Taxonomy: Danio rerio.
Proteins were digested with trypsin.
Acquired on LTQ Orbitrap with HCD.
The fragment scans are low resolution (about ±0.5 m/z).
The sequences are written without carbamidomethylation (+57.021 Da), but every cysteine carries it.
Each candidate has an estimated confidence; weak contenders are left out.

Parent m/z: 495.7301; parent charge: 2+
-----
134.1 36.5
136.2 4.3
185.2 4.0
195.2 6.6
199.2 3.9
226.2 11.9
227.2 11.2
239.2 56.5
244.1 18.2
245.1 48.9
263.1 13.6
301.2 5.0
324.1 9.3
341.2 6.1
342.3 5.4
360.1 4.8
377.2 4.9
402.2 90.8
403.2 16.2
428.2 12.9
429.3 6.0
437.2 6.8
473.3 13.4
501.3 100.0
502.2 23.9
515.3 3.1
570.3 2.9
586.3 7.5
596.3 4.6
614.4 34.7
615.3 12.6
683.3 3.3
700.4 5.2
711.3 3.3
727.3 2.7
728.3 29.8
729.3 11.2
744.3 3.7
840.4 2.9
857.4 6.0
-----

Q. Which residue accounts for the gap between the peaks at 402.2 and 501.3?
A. The distance between the peaks is 99.1, which fits the residue mass of valine (V), 99.1.

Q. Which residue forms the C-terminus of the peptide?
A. Aspartate (D)

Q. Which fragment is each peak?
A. 134.1 is y_1 +D, 263.1 is y_2 +E, 377.2 is y_3 +N, 239.2 is b_2 +TH, 402.2 is b_3 +Y, 501.3 is b_4 +V, 614.4 is b_5 +I, 728.3 is b_6 +N, 857.4 is b_7 +E, 245.1 is y_2-H2O, 360.1 is y_3-NH3, 596.3 is b_5-H2O, 711.3 is b_6-NH3, 840.4 is b_7-NH3, 586.3 is a_5, 700.4 is a_6, 473.3 is a_4 or y_4-NH3, 136.2 is imm(Y), 403.2 is b_3 M+1, 502.2 is b_4 M+1, 615.3 is b_5 M+1, 729.3 is b_6 M+1

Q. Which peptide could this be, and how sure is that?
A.
- THYVINED, probability 99%

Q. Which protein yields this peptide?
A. Vitellogenin 6 precursor (vtg6, A0A8M1NG90), residues 175 to 182 (shared; other genes: 5).

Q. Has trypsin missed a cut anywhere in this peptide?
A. Count: 0.